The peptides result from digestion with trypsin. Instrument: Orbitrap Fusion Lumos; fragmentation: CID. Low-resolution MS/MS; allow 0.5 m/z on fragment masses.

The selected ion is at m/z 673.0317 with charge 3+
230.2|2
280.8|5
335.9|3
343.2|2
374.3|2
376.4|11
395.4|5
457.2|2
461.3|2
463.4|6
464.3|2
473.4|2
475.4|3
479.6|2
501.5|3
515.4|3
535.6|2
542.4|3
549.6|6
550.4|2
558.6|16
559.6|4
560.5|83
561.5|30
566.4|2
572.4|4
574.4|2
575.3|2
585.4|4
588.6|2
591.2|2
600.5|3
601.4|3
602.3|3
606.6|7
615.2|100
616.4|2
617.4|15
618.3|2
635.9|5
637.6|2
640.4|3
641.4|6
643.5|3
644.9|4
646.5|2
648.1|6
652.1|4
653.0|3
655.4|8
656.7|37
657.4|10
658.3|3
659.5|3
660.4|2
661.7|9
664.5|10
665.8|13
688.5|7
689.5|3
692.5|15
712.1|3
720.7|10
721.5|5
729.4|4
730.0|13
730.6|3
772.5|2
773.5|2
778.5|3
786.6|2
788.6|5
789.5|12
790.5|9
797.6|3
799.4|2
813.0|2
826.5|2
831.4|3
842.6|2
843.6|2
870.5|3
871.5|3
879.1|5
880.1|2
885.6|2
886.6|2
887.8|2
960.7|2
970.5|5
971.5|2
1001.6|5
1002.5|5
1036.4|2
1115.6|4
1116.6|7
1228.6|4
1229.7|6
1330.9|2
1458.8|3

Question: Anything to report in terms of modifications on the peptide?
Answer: Yes, a TMT 6/10/11-plex tag on the N-terminus and a TMT 6/10/11-plex tag on K14.

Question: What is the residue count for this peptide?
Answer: Residues: 14.

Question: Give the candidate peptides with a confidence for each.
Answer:
#1 [+229.1629]-LDNSPNMNITQPSK[+229.1629] (confidence 99%)

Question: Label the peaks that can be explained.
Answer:
376.4,y1
463.4,y2
464.3,y2 isotope
501.5,b7^2
542.4,y3-H2O
558.6,b8^2
560.5,y3
561.5,y3 isotope
572.4,b3
615.2,b9^2
641.4,b4-H2O
656.7,b10-H2O^2
665.8,b10^2
688.5,y4
689.5,y4 isotope
720.7,b11-H2O^2
729.4,b11^2
772.5,y5-NH3
789.5,y5
842.6,a6
870.5,b6
1001.6,b7
1115.6,b8
1228.6,b9

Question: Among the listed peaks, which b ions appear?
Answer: b3, b6, b7, b8, b9, b10 and b11.

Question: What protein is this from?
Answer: Nuclear receptor coactivator 3 (NCOA3, Q9Y6Q9), residues 548 to 561.

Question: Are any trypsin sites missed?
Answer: Zero missed sites.

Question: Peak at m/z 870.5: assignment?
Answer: The peak at m/z 870.5 is assigned to b6, which represents the first 6 residues (LDNSPN), charge 1+.